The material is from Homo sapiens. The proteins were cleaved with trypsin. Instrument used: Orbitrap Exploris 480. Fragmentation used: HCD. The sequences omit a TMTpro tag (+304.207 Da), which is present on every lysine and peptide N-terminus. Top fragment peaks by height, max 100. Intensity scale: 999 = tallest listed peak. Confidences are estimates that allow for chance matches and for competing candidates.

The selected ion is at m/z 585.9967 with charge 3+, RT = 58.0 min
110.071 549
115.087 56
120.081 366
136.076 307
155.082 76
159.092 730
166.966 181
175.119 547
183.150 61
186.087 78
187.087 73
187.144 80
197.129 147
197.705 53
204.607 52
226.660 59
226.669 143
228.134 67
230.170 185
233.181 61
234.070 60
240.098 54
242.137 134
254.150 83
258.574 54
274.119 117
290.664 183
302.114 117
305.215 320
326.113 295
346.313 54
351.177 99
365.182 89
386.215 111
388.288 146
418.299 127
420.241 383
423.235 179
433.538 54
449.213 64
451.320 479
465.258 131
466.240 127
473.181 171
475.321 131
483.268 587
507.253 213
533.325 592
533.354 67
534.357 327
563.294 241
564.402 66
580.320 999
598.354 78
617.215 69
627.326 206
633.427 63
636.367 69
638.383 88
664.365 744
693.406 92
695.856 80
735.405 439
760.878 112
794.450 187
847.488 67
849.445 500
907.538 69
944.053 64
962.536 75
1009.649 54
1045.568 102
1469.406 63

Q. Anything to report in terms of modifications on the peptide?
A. No modifications to list.

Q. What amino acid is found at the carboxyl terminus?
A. P (proline).

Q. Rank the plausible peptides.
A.
  DLMANLTLPPGGRP - 99%

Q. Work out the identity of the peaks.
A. 155.082 [int(PG)], 186.087 [int(AN)], 228.134 [int(NL)], 242.137 [y(5)²⁺], 290.664 [y(6)²⁺], 305.215 [tag ion], 386.215 [y(4)], 420.241 [b(1)], 465.258 [int(PPGGR)], 466.240 [y(5)-NH3], 483.268 [y(5)], 533.325 [b(2)], 563.294 [y(6)-NH3], 580.320 [y(6)], 636.367 [a(3)], 664.365 [b(3)], 693.406 [y(7)], 735.405 [b(4)], 794.450 [y(8)], 849.445 [b(5)], 907.538 [y(9)], 962.536 [b(6)], 1045.568 [b(7)-H2O]

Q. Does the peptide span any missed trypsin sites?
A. None present.